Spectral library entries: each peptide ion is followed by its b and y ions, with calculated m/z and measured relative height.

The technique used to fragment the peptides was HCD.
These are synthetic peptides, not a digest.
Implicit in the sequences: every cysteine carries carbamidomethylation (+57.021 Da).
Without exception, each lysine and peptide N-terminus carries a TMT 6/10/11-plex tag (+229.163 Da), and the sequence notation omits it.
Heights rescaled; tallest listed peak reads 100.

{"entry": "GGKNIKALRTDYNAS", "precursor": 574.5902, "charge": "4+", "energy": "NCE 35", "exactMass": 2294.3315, "peak_list": [[707.09, 100, "b13+++"], [614.72, 35, "b11+++"], [106.05, 32, "y1"], [177.09, 27, "y2"], [730.77, 22, "b14+++"], [490.66, 19, "b8+++"], [429.29, 17, "b6+++"], [669.08, 17, "b12+++"], [452.97, 16, "b7+++"], [408.26, 6, "b4++"], [464.80, 5, "b5++"], [542.70, 5, "b9+++"], [670.39, 5, "y14+++"], [351.24, 4, "b3++"], [291.13, 2, "y3"], [287.19, 1, "b1"], [454.19, 1, "y4"], [576.38, 1, "b10+++"], [797.94, 1, "y12++"]]}

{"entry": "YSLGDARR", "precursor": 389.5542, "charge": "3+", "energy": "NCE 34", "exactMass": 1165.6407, "peak_list": [[201.63, 100, "y3++"], [175.12, 9, "y1"], [765.40, 8, "b5"], [480.27, 5, "b2"], [393.23, 3, "b1"], [259.15, 1, "y4++"], [387.71, 1, "y7++"]]}

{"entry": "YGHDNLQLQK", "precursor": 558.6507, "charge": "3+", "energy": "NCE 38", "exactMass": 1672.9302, "peak_list": [[408.70, 100, "b5++"], [351.67, 52, "b4++"], [504.33, 41, "y2"], [617.42, 40, "y3"], [376.28, 36, "y1"], [465.24, 27, "b6++"], [294.16, 22, "b3++"], [450.26, 16, "b2"], [745.48, 13, "y4"], [702.34, 12, "b4"], [816.38, 12, "b5"], [587.31, 9, "b3"], [529.27, 6, "b7++"], [929.47, 4, "b6"], [393.23, 3, "b1"], [858.56, 2, "y5"], [585.81, 1, "b8++"], [1057.53, 1, "b7"]]}